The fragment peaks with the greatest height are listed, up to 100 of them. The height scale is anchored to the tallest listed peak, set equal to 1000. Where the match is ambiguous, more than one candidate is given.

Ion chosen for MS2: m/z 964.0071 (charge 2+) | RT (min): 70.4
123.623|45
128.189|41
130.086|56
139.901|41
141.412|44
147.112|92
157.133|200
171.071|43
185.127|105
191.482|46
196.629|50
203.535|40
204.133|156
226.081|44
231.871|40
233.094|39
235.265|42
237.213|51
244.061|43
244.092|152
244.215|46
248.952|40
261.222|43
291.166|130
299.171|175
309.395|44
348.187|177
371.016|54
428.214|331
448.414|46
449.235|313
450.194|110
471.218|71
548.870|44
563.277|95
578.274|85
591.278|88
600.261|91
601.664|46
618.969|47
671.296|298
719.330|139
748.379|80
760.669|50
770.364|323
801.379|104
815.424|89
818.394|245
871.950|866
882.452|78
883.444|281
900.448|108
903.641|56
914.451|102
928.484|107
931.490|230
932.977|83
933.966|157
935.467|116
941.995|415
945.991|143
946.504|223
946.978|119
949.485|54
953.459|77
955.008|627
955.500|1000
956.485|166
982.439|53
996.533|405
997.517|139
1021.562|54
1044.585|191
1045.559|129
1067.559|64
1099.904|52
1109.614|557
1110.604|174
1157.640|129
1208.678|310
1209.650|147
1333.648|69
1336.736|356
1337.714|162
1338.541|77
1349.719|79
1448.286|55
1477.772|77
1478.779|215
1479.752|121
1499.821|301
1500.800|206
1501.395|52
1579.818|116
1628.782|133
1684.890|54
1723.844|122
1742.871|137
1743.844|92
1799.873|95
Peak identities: y1-NH3 at 130.086, y1 at 147.112, a2 at 157.133, b2 at 185.127, y2 at 204.133, NE-H2O internal at 226.081, NE internal at 244.092, y3 at 291.166, b3 at 299.171, y4 at 348.187, b4 at 428.214, y5 at 449.235, a5 at 563.277, b5 at 591.278, y6 at 600.261, y7 at 671.296, b6 at 719.330, y8 at 770.364, b7-NH3 at 801.379, b7 at 818.394, y16++ at 871.950, y9 at 883.444, b8-NH3 at 914.451, y17++ at 928.484, b8 at 931.490, p-H2O++ at 955.008, p-NH3++ at 955.500, y10 at 996.533, b9 at 1044.585, y11 at 1109.614, b10 at 1157.640, y12 at 1208.678, y13 at 1336.736, b13 at 1478.779, y14 at 1499.821, b14 at 1579.818, y16 at 1742.871
Proposed peptide: AINEYQVLLIVAETGSGK with a sodium ion in place of a proton (+21.982 Da); the site is not settled [probable]
Source protein: Pre-mRNA-splicing factor ATP-dependent RNA helicase-like protein cdc28 (cdc28, Q10752)

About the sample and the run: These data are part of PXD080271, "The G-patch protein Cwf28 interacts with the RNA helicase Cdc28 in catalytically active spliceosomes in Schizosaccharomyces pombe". Species: Schizosaccharomyces pombe. Sample conditions: strain: h- cwf28-TAP::KanMX4; genotype: Cwf28 C-terminally TAP-tagged; material: tandem affinity purification eluate from cells; treatment: bait: Cwf28-TAP; medium: YE + 5S, 32 °C; extract: tandem affinity purification, tryptic digest. enzyme=trypsin. How were the spectra acquired? On LTQ Orbitrap Elite, using HCD.